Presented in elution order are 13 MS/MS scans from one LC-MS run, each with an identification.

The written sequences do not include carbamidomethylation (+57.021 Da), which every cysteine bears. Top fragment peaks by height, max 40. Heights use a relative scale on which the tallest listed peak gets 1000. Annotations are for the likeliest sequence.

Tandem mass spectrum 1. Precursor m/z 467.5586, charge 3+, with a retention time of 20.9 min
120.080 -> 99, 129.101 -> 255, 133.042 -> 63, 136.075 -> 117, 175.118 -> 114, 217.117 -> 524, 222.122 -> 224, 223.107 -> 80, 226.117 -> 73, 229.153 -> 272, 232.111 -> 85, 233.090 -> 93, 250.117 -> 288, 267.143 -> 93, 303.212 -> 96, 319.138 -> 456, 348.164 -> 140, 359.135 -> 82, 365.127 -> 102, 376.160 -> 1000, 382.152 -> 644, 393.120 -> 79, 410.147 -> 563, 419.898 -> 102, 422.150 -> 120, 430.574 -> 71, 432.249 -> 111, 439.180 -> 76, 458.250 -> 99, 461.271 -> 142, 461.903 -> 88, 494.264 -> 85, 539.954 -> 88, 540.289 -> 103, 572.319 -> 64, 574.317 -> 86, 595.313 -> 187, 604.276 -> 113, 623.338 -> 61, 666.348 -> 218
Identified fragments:
175.12 y1 +R
303.21 y2 +K
432.25 y3 +E
595.31 y4 +Y
666.35 y5 +A
604.28 b5
133.04 imm C(cam)
136.08 imm Y
ID: KCVDTMAYEKR
Confidence: 90%
Calculated mass: 1399.6588 Da
Intensity explained: 14%
Cleavages seen: 6 of 10
Source protein: Secretoglobin family 1D member 1 (SCGB1D1, O95968)

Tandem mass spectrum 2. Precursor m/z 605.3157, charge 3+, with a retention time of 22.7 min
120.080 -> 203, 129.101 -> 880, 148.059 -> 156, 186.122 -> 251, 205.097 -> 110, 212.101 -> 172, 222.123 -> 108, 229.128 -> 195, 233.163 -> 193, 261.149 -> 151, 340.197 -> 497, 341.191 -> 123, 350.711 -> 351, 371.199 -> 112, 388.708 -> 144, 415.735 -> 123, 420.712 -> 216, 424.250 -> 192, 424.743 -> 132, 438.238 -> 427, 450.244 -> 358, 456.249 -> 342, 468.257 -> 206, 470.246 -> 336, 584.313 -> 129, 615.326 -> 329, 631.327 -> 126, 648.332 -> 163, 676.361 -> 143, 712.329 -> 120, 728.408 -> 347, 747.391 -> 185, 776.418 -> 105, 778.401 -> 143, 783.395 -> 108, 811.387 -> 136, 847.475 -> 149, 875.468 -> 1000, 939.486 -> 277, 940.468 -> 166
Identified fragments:
148.06 y1 +E
261.15 y2 +I
778.40 y7
875.47 y8 +P
438.24 y8++
783.40 b8
420.71 b9++ +G
939.49 b10 +V
470.25 b10++
120.08 b3-H2O++
776.42 b9-CH4SO
631.33 b14-NH3++
212.10 int PGG
340.20 int PGGK
468.26 int PGGKQ
615.33 int PGGKQF
ID: KAGKGM[+15.9949]HGGVPGGKQFIE
Confidence: 90%
Calculated mass: 1812.9305 Da
Intensity explained: 46%
Cleavages seen: 6 of 17
Source protein: Extracellular glycoprotein lacritin (LACRT, Q9GZZ8)

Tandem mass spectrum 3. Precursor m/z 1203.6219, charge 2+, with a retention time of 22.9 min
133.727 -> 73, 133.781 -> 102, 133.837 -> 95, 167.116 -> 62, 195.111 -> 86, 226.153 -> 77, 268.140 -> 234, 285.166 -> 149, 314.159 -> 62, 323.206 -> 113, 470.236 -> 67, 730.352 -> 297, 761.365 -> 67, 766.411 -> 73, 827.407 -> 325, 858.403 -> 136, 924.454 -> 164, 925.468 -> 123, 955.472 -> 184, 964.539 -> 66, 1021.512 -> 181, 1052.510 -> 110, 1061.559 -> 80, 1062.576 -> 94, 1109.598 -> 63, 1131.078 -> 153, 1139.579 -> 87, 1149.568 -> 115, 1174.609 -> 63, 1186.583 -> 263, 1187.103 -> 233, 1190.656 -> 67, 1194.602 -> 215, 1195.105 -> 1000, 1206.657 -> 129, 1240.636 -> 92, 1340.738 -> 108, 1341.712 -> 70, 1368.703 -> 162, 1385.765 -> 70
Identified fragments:
730.35 y6
827.41 y7 +P
924.45 y8 +P
1021.51 y9 +P
1061.56 y19++
1139.58 y20++ +R
285.17 b2 +QR
1385.77 b12
1131.08 y20-NH3++
268.14 b2-NH3
1368.70 b12-NH3
1194.60 precursor-H2O++
1195.11 precursor-NH3++
167.12 int PP-CO
195.11 int PP
226.15 int PK
323.21 int PPK
ID: QRPPKPGGHHRHPPPPPFQNQ
Confidence: 90%
Calculated mass: 2405.2366 Da
Intensity explained: 58%
Cleavages seen: 6 of 20
Source protein: Proline-rich protein 4 (PRR4, Q16378)

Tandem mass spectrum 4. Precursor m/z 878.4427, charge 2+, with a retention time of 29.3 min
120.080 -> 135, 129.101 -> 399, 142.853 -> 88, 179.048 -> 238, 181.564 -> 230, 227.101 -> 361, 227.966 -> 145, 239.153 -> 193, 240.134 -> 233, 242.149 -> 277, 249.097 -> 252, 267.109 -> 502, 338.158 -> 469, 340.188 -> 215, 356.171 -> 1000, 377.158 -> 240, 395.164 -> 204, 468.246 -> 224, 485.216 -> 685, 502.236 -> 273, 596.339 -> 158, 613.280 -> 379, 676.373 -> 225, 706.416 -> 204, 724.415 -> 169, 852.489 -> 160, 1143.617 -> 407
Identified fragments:
179.05 y1 +C
676.37 y5
1143.62 y9
356.17 b3 +AFH
485.22 b4 +E
613.28 b5 +Q
338.16 b3-H2O
227.10 int PE
242.15 int LQ
249.10 int HE-H2O
267.11 int HE
340.19 int PEL
377.16 int HEQ-H2O
395.16 int HEQ
468.25 int QPEL
596.34 int PELQK
120.08 imm F
ID: AFHEQPELQKKQLC
Confidence: 90%
Calculated mass: 1754.8774 Da
Intensity explained: 74%
Cleavages seen: 5 of 13

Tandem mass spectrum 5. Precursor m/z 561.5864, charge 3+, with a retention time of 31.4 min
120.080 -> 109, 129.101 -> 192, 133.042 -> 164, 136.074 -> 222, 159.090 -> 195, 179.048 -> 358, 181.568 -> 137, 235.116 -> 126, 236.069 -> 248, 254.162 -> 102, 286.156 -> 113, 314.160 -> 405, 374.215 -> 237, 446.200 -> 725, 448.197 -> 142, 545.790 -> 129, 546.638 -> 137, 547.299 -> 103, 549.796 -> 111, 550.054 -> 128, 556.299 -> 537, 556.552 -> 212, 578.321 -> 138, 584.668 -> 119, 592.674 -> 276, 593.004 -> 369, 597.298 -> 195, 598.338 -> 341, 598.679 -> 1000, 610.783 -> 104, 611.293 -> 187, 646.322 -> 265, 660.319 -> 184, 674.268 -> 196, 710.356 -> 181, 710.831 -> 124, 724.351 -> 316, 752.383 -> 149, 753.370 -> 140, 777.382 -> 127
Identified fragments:
179.05 y1 +C
236.07 y2 +G
674.27 b5
610.78 b9++
660.32 b10++ +V
724.35 b11++ +Q
133.04 a1
136.07 imm Y
ID: CQNRDVRQYVQGC
Confidence: 90%
Calculated mass: 1681.7413 Da
Intensity explained: 19%
Cleavages seen: 5 of 12
Source protein: Lysozyme C (LYZ, P61626)

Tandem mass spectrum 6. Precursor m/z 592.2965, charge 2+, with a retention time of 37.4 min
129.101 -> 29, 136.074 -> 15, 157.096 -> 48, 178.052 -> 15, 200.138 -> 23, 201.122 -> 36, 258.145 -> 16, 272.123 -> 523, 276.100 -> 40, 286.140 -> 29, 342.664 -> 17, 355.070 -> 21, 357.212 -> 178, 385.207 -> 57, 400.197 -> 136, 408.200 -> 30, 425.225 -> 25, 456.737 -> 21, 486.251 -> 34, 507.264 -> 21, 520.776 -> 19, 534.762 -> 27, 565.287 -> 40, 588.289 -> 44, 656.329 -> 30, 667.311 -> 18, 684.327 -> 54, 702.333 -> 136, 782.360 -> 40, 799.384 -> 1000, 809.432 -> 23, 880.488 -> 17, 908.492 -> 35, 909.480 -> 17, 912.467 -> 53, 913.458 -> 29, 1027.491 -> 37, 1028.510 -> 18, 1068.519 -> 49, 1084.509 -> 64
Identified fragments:
276.10 y2 +CP
588.29 y5 +GRV
702.33 y6 +N
799.38 y7 +P
400.20 y7++
912.47 y8 +L
456.74 y8++
1027.49 y9 +D
1084.51 y10 +G
157.10 b2 +VG
272.12 b3 +D
385.21 b4 +L
809.43 b8
908.49 b9 +V
1068.52 b10 +C
534.76 b10++
286.14 y5-NH3++
782.36 y7-NH3
129.10 a2
357.21 a4
425.23 int PNGR
ID: VGDLPNGRVCP
Confidence: 99%
Calculated mass: 1182.5815 Da
Intensity explained: 85%
Cleavages seen: 9 of 10
Source protein: Mucin-like protein 1 (MUCL1, Q96DR8)

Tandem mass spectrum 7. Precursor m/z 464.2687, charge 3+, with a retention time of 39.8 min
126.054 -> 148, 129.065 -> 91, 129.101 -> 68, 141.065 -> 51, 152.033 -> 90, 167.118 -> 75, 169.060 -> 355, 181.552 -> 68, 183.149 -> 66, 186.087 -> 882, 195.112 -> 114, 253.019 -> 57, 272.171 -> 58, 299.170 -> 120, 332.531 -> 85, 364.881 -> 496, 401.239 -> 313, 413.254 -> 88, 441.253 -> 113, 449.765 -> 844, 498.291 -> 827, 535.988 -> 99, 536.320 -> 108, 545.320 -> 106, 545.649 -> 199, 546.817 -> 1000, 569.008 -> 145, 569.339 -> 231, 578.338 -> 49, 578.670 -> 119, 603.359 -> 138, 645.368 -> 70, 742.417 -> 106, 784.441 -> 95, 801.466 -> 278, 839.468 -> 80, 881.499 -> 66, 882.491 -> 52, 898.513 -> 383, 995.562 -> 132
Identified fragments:
272.17 y2 +PR
801.47 y6
401.24 y6++
449.77 y7++ +P
498.29 y8++ +P
546.82 y9++ +P
364.88 y9+++
603.36 y10++ +L
186.09 b2 +GQ
299.17 b3 +L
784.44 y6-NH3
881.50 y7-NH3
441.25 y7-NH3++
169.06 b2-NH3
167.12 int PP-CO
195.11 int PP
ID: GQLPPPPLYRPR
Confidence: 99%
Calculated mass: 1389.7881 Da
Intensity explained: 68%
Cleavages seen: 6 of 11
Source protein: Opiorphin prepropeptide (OPRPN, Q99935)

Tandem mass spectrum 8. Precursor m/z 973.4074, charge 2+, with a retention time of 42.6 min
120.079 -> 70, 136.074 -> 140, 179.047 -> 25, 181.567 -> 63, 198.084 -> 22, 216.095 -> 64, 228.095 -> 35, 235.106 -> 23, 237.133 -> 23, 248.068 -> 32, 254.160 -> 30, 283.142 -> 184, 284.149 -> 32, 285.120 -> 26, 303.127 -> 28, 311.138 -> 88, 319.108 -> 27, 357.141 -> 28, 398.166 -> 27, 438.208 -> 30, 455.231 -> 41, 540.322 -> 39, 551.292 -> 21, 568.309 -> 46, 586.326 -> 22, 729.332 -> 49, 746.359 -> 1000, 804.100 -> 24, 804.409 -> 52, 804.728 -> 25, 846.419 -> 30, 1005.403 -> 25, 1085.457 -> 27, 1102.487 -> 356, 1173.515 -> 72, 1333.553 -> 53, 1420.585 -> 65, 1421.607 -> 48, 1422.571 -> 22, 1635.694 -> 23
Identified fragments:
179.05 y1 +C
746.36 y6
1102.49 y10
1173.52 y11 +A
1333.55 y12 +C
1420.59 y13 +S
1635.69 y15 +SQ
311.14 b2 +YF
398.17 b3 +S
729.33 y6-NH3
1085.46 y10-NH3
283.14 a2
198.08 int SQ-H2O
216.10 int SQ
235.11 int FS
248.07 int SC
254.16 int PR
285.12 int SQS-H2O
303.13 int SQS
357.14 int PGSD
455.23 int PRSN
120.08 imm F
136.07 imm Y
ID: YFSQSCAPGSDPRSNLC
Confidence: 99%
Calculated mass: 1944.8094 Da
Intensity explained: 81%
Cleavages seen: 8 of 16
Source protein: Lactotransferrin (LTF, P02788)

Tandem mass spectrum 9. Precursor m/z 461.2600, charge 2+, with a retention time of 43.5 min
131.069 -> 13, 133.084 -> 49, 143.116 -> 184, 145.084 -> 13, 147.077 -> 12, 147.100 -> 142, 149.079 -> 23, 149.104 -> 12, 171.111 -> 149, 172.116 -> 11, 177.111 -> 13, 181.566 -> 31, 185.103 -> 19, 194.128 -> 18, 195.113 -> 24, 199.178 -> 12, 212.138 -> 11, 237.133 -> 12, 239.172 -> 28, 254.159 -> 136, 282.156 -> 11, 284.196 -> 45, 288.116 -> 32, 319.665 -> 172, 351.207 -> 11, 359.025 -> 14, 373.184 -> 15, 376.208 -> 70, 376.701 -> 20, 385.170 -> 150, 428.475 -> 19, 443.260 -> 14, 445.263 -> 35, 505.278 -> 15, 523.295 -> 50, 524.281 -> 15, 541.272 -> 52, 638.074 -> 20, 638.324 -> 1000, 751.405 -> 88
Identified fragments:
288.12 y3 +PGD
385.17 y4 +P
541.27 y5 +R
638.32 y6 +P
319.67 y6++
751.41 y7 +L
376.21 y7++
171.11 b2 +GL
284.20 b3 +L
143.12 a2
195.11 int PP
254.16 int PR
ID: GLLPRPPGD
Confidence: 99%
Calculated mass: 920.5080 Da
Intensity explained: 76%
Cleavages seen: 5 of 8
Source protein: Proline-rich protein 4 (PRR4, Q16378)

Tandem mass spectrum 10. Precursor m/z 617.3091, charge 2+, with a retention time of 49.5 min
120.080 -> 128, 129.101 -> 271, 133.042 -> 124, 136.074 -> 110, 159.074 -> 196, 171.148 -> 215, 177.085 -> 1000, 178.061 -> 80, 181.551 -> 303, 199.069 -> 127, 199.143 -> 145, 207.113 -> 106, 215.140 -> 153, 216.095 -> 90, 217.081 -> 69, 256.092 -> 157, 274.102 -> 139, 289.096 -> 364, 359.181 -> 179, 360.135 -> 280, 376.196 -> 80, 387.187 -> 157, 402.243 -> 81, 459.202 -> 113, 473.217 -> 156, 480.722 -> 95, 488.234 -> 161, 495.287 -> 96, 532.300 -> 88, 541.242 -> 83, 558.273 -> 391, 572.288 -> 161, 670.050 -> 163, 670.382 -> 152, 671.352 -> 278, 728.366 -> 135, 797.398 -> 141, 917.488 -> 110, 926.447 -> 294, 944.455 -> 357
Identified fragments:
177.09 y2 +TG
199.14 b2 +VV
359.18 b3 +C
558.27 b5 +QA
671.35 b6 +L
728.37 b7 +G
944.46 b9 +SE
159.07 y2-H2O
488.23 y5-H2O
541.24 b5-NH3
797.40 b8-H2O
926.45 b9-H2O
171.15 a2
199.07 int SE-H2O
215.14 int IT
217.08 int SE
256.09 int GSE-H2O
274.10 int GSE
289.10 int CQ
360.14 int CQA
387.19 int LGSE
459.20 int VCQA
473.22 int CQAL
133.04 imm C(cam)
ID: VVCQALGSEITG
Confidence: 99%
Calculated mass: 1232.6071 Da
Intensity explained: 72%
Cleavages seen: 7 of 11
Source protein: Secretoglobin family 1D member 1 (SCGB1D1, O95968)

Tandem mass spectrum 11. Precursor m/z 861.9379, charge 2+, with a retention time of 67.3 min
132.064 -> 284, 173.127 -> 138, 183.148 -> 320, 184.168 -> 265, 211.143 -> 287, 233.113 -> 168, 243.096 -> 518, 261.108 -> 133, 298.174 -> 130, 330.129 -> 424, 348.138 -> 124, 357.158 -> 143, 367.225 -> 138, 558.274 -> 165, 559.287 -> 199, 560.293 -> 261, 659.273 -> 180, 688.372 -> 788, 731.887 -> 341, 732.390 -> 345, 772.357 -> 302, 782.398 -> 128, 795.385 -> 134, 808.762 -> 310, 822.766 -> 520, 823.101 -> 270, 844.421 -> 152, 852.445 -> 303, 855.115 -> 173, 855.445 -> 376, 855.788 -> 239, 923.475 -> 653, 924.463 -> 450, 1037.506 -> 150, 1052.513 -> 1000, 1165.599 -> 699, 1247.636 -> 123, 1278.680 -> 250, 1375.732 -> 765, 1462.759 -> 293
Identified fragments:
348.14 y3 +AEE
558.27 y5 +LP
1052.51 b9
1165.60 b10 +L
1278.68 b11 +L
1375.73 b12 +P
688.37 b12++
330.13 y3-H2O
ID: RDSKAYSMILLPAEE
Confidence: 90%
Calculated mass: 1721.8658 Da
Intensity explained: 33%
Cleavages seen: 4 of 14
Source protein: Capping protein, Arp2/3 and myosin-I linker protein 2 (CARMIL2, Q6F5E8)

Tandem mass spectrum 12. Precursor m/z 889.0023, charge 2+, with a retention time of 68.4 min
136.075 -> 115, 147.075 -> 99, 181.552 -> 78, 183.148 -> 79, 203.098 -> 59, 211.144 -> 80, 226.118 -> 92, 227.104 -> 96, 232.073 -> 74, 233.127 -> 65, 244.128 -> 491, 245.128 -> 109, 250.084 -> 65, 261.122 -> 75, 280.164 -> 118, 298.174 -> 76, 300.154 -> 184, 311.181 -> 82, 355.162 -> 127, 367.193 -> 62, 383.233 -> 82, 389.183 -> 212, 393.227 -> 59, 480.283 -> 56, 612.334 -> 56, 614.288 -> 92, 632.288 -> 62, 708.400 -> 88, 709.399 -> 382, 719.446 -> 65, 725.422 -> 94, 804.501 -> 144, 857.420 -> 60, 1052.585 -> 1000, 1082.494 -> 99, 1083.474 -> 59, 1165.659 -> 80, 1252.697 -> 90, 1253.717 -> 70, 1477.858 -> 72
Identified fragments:
300.15 y3 +PPS
709.40 y7
1052.59 y10 +PFV
1252.70 y12 +SL
612.33 b6
725.42 b7 +L
1165.66 b11
1477.86 b14 +GRV
708.40 b7-NH3
280.16 int SPL-H2O
298.17 int SPL
311.18 int PGR
ID: LNSPLSLPFVPGRVPPS
Confidence: 90%
Calculated mass: 1775.9934 Da
Intensity explained: 45%
Cleavages seen: 6 of 16
Source protein: Opiorphin prepropeptide (OPRPN, Q99935)

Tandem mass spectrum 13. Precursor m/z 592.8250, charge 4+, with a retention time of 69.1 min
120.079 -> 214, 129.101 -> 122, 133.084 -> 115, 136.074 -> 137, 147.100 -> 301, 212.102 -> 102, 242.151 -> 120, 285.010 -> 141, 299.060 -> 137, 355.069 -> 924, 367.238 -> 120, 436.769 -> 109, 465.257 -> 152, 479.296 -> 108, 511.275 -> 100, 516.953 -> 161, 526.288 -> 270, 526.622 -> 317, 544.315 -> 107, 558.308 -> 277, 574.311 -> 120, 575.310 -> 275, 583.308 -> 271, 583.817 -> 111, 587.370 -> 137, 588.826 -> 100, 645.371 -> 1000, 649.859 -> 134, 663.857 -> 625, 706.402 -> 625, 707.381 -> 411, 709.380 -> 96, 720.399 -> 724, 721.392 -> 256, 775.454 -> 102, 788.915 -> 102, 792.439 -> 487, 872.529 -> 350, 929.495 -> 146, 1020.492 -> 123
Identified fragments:
645.37 y5
792.44 y6 +F
929.50 y7 +H
465.26 y7++
558.31 b9++
663.86 b11++ +PN
720.40 b12++ +L
526.29 b13+++ +H
575.31 b14+++ +F
212.10 int PN
120.08 imm F
136.07 imm Y
526.62 b13+++ 13C
ID: RQPRLFPGYPNLHFPLRPY
Confidence: 90%
Calculated mass: 2367.2753 Da
Intensity explained: 46%
Cleavages seen: 5 of 18
Source protein: Opiorphin prepropeptide (OPRPN, Q99935)

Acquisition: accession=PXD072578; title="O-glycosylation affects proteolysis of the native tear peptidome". Biological source: Homo sapiens. Recorded for this sample: material: tear fluid; extract: endogenous peptides (10 kDa filtrate). Peptides analyzed as is, no protease digest. Instrument: Orbitrap Eclipse; fragmentation: HCD.